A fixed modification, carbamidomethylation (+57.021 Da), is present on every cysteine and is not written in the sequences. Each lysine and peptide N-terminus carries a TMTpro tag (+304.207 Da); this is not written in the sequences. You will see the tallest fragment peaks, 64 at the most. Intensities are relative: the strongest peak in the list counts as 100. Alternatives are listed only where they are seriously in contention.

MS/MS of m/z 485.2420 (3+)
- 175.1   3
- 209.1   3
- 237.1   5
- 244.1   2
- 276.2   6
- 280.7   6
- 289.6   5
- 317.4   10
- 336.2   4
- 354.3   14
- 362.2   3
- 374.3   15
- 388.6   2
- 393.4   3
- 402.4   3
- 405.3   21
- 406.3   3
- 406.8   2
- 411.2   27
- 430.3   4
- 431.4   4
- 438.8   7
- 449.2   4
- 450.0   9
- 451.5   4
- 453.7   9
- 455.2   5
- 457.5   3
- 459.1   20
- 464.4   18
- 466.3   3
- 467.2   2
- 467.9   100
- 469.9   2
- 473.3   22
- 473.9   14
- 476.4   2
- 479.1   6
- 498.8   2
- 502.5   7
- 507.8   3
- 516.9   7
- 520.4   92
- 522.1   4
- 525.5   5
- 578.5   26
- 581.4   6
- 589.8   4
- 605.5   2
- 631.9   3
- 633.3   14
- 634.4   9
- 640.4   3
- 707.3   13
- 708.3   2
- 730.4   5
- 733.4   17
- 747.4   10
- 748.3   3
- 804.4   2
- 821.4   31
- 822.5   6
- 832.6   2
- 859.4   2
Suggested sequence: GSEENLDETR
Reliability: very high, 99%
PTMs: only the fixed ones
Precursor error: +1.7 ppm
Bonds covered: 9 of 9
Protein match: Alpha-adducin (Add1, Q9QYC0)
Position in protein: 585-594
Observed mass: 1452.704 Da
Residues whose order the peaks leave open: none
Peak assignments:
- 175.1: y1
- 276.2: y2
- 317.4: y5^2
- 354.3: b4^2
- 362.2: b1
- 374.3: y6^2
- 405.3: y3
- 406.3: y3 iso1
- 411.2: b5^2
- 438.8: y7^2
- 449.2: b2
- 467.9: b6^2
- 520.4: y4
- 578.5: b3
- 633.3: y5
- 707.3: b4
- 708.3: b4 iso1
- 747.4: y6
- 748.3: y6 iso1
- 821.4: b5
- 822.5: b5 iso1

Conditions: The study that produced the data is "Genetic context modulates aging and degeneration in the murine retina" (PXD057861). Sample origin: Mus musculus. Conditions of this sample: material: retina; mixed conditions: nine mouse strains at 4, 12 and 18 months, both sexes, plus pooled carrier channel. Digestion of the proteins employed trypsin. For these measurements the instrument was Orbitrap Eclipse and fragmentation was done by CID. The fragment scans are low resolution (about ±0.5 m/z).